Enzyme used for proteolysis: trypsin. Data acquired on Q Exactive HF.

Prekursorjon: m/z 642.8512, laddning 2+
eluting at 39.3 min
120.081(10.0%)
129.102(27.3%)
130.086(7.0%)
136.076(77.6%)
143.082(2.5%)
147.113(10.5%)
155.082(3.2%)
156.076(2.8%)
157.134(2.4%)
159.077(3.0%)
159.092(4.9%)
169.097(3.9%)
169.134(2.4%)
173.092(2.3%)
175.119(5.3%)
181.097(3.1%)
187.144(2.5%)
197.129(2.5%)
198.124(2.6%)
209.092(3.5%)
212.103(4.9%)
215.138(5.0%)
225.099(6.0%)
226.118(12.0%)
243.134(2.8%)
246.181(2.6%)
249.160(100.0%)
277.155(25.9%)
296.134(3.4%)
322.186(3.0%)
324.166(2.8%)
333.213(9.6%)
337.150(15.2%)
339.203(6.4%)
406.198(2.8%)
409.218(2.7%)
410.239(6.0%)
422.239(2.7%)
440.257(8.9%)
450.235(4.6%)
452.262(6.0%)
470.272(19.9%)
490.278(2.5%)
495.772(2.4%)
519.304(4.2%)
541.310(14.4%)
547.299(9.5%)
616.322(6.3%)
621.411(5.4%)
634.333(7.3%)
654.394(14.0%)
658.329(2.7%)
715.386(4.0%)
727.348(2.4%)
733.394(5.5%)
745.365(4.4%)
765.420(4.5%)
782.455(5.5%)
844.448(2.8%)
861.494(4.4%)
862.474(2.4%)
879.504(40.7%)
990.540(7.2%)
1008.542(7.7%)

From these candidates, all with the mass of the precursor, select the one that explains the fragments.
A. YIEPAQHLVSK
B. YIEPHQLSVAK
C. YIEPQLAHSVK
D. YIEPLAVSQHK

C, which is YIEPQLAHSVK. Matches among the b and y ions: 8 for A, 7 for B, 12 for C and 8 for D.

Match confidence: firm, 99%
Peak annotations:
249.160 a2+
136.076 Imm-Y
879.504 y8+
129.102 y1-H2O+
277.155 b2+
470.272 y4+
541.310 y5+
654.394 y6+
226.118 internal-PQ
147.113 y1+
333.213 y3+
547.299 internal-PQLAH
440.257 y8++
1008.542 y9+
634.333 prec-NH3++
990.540 y9-H2O+
130.086 y1-NH3+
339.203 internal-PQL
225.099 internal-HS
452.262 y4-H2O+
410.239 internal-PQLA
782.455 y7+
215.138 internal-IE-CO
765.420 y7-NH3+
861.494 y8-H2O+
296.134 internal-AHS
322.186 internal-LAH
243.134 internal-IE
324.166 internal-HSV
406.198 b3+
409.218 internal-LAHS
246.181 y2+
198.124 internal-PQ-CO
862.474 y8-NH3+
495.772 y9-H2O++